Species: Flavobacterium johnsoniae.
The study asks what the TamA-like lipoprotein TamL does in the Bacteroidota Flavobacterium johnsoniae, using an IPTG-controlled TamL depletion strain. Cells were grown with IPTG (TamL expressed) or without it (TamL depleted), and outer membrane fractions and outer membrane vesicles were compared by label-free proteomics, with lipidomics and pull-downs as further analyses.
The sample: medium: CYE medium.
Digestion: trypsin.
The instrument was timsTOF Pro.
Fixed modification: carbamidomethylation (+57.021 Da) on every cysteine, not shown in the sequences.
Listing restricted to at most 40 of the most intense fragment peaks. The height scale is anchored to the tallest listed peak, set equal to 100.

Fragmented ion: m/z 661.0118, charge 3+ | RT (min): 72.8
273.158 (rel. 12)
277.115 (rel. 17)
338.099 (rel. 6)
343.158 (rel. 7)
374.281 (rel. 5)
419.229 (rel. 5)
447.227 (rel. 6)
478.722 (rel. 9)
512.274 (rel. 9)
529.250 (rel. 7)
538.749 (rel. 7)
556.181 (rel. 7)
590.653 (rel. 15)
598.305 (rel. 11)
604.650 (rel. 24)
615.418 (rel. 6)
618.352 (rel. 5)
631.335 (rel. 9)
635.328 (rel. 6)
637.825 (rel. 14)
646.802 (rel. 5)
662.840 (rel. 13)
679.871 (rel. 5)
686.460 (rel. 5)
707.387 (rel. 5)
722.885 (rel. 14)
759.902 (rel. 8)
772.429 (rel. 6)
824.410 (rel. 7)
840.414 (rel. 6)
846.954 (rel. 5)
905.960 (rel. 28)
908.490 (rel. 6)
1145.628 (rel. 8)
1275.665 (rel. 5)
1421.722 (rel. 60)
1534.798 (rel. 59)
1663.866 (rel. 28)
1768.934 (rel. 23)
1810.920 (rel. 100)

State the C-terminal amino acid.
K = lysine.

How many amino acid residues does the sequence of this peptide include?
It has 17 residues.

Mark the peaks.
615.418: y5, 686.460: y6 +A, 1145.628: y10, 637.825: y11++ +E, 1421.722: y12 +F, 1534.798: y13 +I, 1663.866: y14 +E, 1810.920: y15 +F, 905.960: y15++, 447.227: b4, 707.387: b6 +IF, 419.229: a4, 277.115: FE internal

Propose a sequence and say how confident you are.
AVFEIFENETDAKNIIK
Match probability: 99%
Close rivals: nothing close

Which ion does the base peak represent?
m/z 1810.920: y15, the last 15 residues (FEIFENETDAKNIIK), charge 1+.

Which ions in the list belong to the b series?
b4 and b6.

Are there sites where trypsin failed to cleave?
The chain stayed uncut after K13, which makes 1.